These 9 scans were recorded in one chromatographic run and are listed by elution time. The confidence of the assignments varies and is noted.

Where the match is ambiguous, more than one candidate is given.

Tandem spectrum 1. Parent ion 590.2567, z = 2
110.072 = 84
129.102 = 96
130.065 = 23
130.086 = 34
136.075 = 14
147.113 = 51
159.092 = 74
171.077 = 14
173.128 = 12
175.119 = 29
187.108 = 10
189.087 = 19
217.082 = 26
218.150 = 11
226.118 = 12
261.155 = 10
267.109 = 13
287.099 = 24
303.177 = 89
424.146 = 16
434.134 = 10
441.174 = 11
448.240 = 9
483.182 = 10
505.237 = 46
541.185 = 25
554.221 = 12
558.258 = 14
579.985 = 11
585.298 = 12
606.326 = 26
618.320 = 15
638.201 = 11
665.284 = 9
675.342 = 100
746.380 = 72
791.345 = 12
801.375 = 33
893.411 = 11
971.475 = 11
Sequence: N[+0.9840]GNM[+15.9949]AGISDQR (confidence 90%) or NGN[+0.9840]M[+15.9949]AGISDQR (confidence 5%)
The site of the modification is ambiguous.
Calculated mass: 1178.4986 Da
Ion assignments for the first candidate: y1 at 175.12, b3 at 287.10, y2 at 303.18, b4 at 434.13, b5-CH4SO at 441.17, y4 at 505.24, precursor-CH4SO 2+ at 558.26, y5 at 618.32, y6 at 675.34, y7 at 746.38, y8 at 893.41

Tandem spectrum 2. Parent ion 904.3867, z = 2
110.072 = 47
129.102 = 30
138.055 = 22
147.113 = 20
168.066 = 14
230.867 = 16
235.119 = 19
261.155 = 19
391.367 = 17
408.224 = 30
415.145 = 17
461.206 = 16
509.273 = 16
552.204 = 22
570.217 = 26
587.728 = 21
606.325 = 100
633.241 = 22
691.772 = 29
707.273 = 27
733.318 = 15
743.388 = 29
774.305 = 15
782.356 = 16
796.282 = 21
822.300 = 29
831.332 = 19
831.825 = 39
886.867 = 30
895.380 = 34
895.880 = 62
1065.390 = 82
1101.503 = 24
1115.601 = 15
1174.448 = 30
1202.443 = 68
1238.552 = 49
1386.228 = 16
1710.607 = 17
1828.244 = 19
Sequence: [+27.9949]-TDTSHHDQDHPTFNK (confidence 90%)
Calculated mass: 1806.7558 Da
Ion assignments: H immonium at 110.07, y1-H2O at 129.10, y1 at 147.11, internal HP at 235.12, y2 at 261.16, y3 at 408.22, b4-H2O at 415.15, y4 at 509.27, b5-H2O at 552.20, b5 at 570.22, y5 at 606.33, b12-H2O 2+ at 691.77, b6 at 707.27, y6 at 743.39, b13 2+ at 774.31, y13 2+ at 782.36, b7 at 822.30, b14 2+ at 831.33, precursor-H2O 2+ at 895.38, precursor-NH3 2+ at 895.88, b9 at 1065.39, y9 at 1101.50, a10 at 1174.45, b10 at 1202.44, y10 at 1238.55

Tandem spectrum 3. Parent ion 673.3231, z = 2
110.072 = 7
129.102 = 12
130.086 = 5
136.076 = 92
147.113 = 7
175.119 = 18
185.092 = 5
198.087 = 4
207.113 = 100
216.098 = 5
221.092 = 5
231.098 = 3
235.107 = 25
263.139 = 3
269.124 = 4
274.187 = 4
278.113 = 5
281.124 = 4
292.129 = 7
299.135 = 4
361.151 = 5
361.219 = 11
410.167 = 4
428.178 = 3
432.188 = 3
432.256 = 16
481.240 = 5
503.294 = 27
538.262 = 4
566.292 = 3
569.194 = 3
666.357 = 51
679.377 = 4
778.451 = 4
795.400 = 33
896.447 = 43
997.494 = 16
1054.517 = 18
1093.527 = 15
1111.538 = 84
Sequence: AYGGTTEYAAS[+27.9949]VK (confidence 90%)
Calculated mass: 1344.6198 Da
Ion assignments: y1-H2O at 129.10, y1-NH3 at 130.09, Y immonium at 136.08, y1 at 147.11, a2 at 207.11, internal GGT at 216.10, internal TE at 231.10, b2 at 235.11, b3 at 292.13, y3 at 361.22, b5-H2O at 432.19, y4 at 432.26, y5 at 503.29, y6 at 666.36, y7 at 795.40, y8 at 896.45, y9 at 997.49, y10 at 1054.52, y11-H2O at 1093.53, y11 at 1111.54

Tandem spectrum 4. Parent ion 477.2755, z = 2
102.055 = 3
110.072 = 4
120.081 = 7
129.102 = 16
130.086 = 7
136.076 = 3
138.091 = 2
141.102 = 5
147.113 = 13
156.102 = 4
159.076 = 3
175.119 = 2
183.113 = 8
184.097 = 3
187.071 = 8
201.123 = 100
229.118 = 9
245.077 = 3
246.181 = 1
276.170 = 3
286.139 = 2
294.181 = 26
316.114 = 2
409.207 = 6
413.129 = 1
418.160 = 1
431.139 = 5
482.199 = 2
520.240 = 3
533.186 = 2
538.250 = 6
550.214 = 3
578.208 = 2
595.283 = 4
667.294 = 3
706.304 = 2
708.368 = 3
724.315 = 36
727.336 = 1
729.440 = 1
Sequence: [+27.9949]-TGTHGLLVK (confidence 75%) or another sequence or form (confidence 25%)
Ion assignments: a1 at 102.06, H immonium at 110.07, y1-H2O at 129.10, y1-NH3 at 130.09, y1 at 147.11, a2 at 159.08, b2 at 187.07, y2 at 246.18, b5 at 482.20, b6 at 595.28, b7 at 708.37

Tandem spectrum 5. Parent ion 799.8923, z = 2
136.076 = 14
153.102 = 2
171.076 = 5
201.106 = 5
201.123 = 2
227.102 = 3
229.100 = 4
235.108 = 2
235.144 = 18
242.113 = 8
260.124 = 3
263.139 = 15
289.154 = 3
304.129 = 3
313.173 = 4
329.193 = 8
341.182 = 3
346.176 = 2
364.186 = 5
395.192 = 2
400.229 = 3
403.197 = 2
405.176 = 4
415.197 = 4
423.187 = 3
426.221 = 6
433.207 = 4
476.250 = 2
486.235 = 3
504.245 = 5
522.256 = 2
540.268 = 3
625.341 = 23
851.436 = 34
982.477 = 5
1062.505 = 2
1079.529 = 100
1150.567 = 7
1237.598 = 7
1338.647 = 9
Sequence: YVTS[-18.0106]APM[+15.9949]PEPQAPGR (confidence 50%) or YVTS[-18.0106]AP[+15.9949]MPEPQAPGR (confidence 40%)
The site of the modification is ambiguous.
Ion assignments for the first candidate: Y immonium at 136.08, internal TS[-18.0106] at 171.08, internal VT at 201.12, internal PE at 227.10, a2 at 235.14, internal TS[-18.0106]A at 242.11, b2 at 263.14, y3 at 329.19, internal VTS[-18.0106]A at 341.18, b3-H2O at 346.18, b3 at 364.19, y4 at 400.23, b4-H2O at 415.20, y8 2+ at 426.22, b4 at 433.21, a5 at 476.25, b5-H2O at 486.24, b5 at 504.25, y6 at 625.34, y8 at 851.44

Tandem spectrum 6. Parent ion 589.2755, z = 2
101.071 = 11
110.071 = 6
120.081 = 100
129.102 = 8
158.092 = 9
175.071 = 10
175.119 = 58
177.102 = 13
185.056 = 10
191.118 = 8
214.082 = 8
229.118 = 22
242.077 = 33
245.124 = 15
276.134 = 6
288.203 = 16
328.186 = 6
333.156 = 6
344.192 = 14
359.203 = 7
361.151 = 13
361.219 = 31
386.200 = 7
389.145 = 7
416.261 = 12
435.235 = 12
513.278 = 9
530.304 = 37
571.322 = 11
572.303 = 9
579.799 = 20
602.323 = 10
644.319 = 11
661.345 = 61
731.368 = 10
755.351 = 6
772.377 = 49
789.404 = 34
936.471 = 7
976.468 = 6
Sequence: D[-18.0106]SGFQMNQLR (confidence 55%) or DS[-18.0106]GFQMNQLR (confidence 35%)
The site of the modification is ambiguous.
Ion assignments for the first candidate: Q immonium at 101.07, F immonium at 120.08, y1-NH3 at 158.09, y1 at 175.12, b2 at 185.06, a3 at 214.08, b3 at 242.08, internal FQ at 276.13, y2 at 288.20, internal GFQ at 333.16, a4 at 361.15, b4 at 389.15, y3 at 416.26, y4-NH3 at 513.28, y4 at 530.30, y5-NH3 at 644.32, y5 at 661.35, y6-NH3 at 772.38, y6 at 789.40, y7 at 936.47, y8-NH3 at 976.47

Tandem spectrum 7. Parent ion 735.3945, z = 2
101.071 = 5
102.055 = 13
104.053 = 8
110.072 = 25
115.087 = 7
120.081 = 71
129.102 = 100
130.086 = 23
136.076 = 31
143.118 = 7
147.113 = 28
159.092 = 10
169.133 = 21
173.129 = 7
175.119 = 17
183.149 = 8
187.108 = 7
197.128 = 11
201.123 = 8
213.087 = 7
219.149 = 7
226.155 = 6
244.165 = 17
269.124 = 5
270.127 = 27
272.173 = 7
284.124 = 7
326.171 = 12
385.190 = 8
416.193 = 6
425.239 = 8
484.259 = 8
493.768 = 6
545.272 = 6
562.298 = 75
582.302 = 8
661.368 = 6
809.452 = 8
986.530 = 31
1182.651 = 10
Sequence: [+27.9949]-MKPVPDLVPGNFK (confidence 75%) or MK[+27.9949]PVPDLVPGNFK (confidence 10%) or another sequence or form (confidence 15%)
The site of the modification is ambiguous.
Ion assignments for the first candidate: M immonium at 104.05, F immonium at 120.08, y1-H2O at 129.10, y1-NH3 at 130.09, y1 at 147.11, internal PV-CO at 169.13, internal PV at 197.13, internal PD at 213.09, internal KP at 226.16, internal PGN at 269.12, b2-H2O at 270.13, internal PDL at 326.17, b3 at 385.19, internal PGNF at 416.19, internal VPDL at 425.24, b4 at 484.26, y9 2+ at 493.77, y5-NH3 at 545.27, y5 at 562.30, y6 at 661.37, y9 at 986.53, y11 at 1182.65

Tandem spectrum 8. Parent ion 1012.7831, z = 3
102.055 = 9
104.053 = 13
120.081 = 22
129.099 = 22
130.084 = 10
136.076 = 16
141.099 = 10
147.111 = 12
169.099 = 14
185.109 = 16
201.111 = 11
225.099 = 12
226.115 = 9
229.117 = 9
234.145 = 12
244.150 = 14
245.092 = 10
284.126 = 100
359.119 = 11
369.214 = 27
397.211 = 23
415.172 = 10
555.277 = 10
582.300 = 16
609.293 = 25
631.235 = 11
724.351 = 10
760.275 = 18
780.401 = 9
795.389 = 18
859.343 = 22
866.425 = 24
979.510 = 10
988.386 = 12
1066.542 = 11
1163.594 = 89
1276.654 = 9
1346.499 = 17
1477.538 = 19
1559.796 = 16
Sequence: SHC[+119.0041]IAEVENDEMPADLPSLAADFVESK (confidence 85%) or another sequence or form (confidence 15%)
Calculated mass: 3035.3198 Da
Ion assignments: E immonium at 102.06, M immonium at 104.05, F immonium at 120.08, y1-NH3 at 130.08, y1 at 147.11, internal PA at 169.10, b2 at 225.10, internal EV at 229.12, y2 at 234.15, internal PAD at 284.13, internal END at 359.12, internal PSLA at 369.21, internal PADL at 397.21, internal PSLAAD at 555.28, y11 2+ at 582.30, b5 at 631.24, y6 at 724.35, b6 at 760.28, y15 2+ at 780.40, y7 at 795.39, b7 at 859.34, y8 at 866.43, y9 at 979.51, b8 at 988.39, y10 at 1066.54, y11 at 1163.59, b11 at 1346.50, b12 at 1477.54, y15 at 1559.80

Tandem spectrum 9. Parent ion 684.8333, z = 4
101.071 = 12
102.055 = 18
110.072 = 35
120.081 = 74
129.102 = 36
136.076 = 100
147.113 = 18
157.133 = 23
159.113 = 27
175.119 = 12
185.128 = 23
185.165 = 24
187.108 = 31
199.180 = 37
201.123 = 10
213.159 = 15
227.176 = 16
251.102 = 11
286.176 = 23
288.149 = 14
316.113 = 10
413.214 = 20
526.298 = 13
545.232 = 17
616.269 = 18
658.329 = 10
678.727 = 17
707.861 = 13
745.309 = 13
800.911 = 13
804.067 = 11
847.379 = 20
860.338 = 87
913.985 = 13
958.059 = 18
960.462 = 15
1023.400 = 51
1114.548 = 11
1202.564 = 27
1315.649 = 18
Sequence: RMPC[+57.0215]AEDYLSVVLNQLC[+119.0041]VLHEK (confidence 90%)
Calculated mass: 2735.2903 Da
Ion assignments: Q immonium at 101.07, E immonium at 102.06, H immonium at 110.07, y1-H2O at 129.10, Y immonium at 136.08, y1 at 147.11, internal SV-CO at 159.11, internal VL-CO at 185.17, internal SV at 187.11, internal LS at 201.12, internal VL at 213.16, internal SVV at 286.18, b2 at 288.15, internal AED at 316.11, y3 at 413.21, y4 at 526.30, b4 at 545.23, b5 at 616.27, y10 2+ at 658.33, y11 2+ at 707.86, b6 at 745.31, y13 2+ at 800.91, y6 at 847.38, b7 at 860.34, y7 at 960.46, b8 at 1023.40, y9 at 1202.56, y10 at 1315.65

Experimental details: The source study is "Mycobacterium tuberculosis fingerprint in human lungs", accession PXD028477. Species in the dataset: Homo sapiens and Mycobacterium tuberculosis H37Rv. Conditions of this sample: material: exhaled breath condensate; extract: total protein, trypsin digest. Proteolysis: trypsin. The instrument was Q Exactive HF-X.